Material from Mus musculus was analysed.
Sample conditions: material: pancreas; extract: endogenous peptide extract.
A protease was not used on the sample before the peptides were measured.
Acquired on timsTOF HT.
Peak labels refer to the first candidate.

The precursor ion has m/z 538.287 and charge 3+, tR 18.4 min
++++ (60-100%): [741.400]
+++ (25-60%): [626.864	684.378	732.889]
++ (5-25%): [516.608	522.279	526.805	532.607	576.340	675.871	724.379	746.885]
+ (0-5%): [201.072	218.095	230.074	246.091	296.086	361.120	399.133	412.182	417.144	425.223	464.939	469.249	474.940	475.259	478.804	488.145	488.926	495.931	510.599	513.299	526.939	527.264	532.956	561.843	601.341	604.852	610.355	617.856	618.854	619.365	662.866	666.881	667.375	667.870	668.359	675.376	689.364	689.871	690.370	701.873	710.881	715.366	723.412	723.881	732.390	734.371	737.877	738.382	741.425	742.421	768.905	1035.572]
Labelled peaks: 218.095 is a2; 246.091 is b2; 361.120 is b3; 425.223 is y3; 526.805 is y8++; 532.607 is p-NH3+++; 576.340 is y9++; 617.856 is y10-H2O++; 626.864 is y10++; 675.376 is y11-H2O++; 675.871 is y11-NH3++; 684.378 is y11++; 723.881 is b12-NH3++; 732.390 is b12++; 732.889 is y12-NH3++; 741.400 is y12++; 1035.572 is y8-NH3
ID: MNDTVTIRTRKFM
Est. probability: 0.45
Not ruled out: MNDTVTLRTRKFM - 0.45